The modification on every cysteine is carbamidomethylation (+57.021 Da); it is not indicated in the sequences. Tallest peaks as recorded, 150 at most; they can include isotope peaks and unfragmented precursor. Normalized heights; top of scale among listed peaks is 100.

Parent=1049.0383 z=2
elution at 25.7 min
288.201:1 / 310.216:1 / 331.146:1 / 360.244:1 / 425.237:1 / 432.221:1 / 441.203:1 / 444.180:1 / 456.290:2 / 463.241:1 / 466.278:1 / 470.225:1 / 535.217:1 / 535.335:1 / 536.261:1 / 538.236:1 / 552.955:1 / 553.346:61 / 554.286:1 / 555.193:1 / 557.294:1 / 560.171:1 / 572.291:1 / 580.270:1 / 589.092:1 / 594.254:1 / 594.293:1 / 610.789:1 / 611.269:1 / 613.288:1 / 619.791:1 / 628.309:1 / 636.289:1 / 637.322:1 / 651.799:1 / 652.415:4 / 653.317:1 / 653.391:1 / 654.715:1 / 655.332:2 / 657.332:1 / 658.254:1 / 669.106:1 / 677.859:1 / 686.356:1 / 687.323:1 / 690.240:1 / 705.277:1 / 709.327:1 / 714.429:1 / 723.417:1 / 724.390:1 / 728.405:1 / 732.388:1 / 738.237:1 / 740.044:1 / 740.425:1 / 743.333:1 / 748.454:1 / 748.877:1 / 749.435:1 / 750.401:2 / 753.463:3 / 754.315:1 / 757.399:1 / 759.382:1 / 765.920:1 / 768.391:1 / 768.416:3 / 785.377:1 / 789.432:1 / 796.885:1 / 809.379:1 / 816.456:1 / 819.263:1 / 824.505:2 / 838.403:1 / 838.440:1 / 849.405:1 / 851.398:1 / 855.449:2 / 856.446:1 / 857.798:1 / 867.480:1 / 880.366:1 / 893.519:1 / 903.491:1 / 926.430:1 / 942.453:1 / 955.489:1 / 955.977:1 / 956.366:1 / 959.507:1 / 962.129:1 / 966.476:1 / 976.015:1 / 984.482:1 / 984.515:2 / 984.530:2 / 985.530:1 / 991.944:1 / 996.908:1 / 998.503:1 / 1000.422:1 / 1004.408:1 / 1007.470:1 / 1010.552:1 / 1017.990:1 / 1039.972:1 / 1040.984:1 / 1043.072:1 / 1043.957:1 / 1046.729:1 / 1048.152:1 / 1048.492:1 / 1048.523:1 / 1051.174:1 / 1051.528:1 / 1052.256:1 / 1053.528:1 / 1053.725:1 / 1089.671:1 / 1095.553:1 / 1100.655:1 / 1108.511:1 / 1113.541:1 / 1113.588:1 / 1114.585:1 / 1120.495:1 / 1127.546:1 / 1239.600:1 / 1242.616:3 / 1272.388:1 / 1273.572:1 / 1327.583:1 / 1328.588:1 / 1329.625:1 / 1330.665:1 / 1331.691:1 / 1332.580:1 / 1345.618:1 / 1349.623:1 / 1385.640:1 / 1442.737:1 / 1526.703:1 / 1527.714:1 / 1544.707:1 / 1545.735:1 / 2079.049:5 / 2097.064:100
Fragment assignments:
288.201 → y2
310.216 → b3
425.237 → b4
456.290 → y4
553.346 → y5
554.286 → b5
557.294 → y10(2+)
637.322 → b6-H2O
652.415 → y6
655.332 → b6
740.425 → a7
750.401 → b7-H2O
753.463 → y7
768.416 → b7
824.505 → y8
855.449 → b8
856.446 → b8 iso1
942.453 → y17-NH3(2+)
966.476 → b9-H2O
984.482 → b9
984.530 → y9
985.530 → y9 iso1
1095.553 → y10-H2O
1113.541 → b10
1242.616 → y11
1273.572 → b11
1442.737 → y13
1526.703 → b14-H2O
1527.714 → b14-H2O iso1
1544.707 → b14
2097.064 → p
Suggested sequence: PVIDETLSEECATVPPAIR - 99%
Theoretical neutral mass: 2096.0460 Da | Precursor error: +7.7 ppm | Cleavages seen: 14 of 18 | Observed mass: 2096.062 Da | Residues whose order the peaks leave open: P1-I3, P16-A17, I18-R19

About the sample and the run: Protease for the digest: trypsin. Acquisition instrument: timsTOF Pro.